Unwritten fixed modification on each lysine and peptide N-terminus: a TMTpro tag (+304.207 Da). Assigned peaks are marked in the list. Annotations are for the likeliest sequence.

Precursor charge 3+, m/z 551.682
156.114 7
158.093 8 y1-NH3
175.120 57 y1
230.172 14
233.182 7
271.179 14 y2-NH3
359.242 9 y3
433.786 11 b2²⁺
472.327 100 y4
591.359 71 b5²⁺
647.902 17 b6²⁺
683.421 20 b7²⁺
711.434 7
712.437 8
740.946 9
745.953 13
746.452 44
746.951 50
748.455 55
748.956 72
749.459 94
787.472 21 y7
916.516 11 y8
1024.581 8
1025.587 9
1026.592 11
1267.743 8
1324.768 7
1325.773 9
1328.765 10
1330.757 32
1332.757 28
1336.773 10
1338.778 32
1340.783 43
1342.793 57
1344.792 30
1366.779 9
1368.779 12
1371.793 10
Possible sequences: {"KELSDIALR": "high"}
Chemical formula: C61[13C]14H131N15[15N]4O21
Monoisotopic mass: 1652.0118 Da
Matched intensity: 32%
From protein: Fructose-bisphosphate aldolase C (Aldoc, P05063)
Position in protein: 14-22
Observed mass: 1652.024 Da
Residues whose order the peaks leave open: L3-D5

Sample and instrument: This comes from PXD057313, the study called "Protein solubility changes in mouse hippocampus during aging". Material from Mus musculus was analysed. Sample details: run type: fraction series; material: hippocampus; fraction: 1. Proteolysis was carried out with trypsin. Spectra were acquired by HCD fragmentation; the instrument was Orbitrap Exploris 480.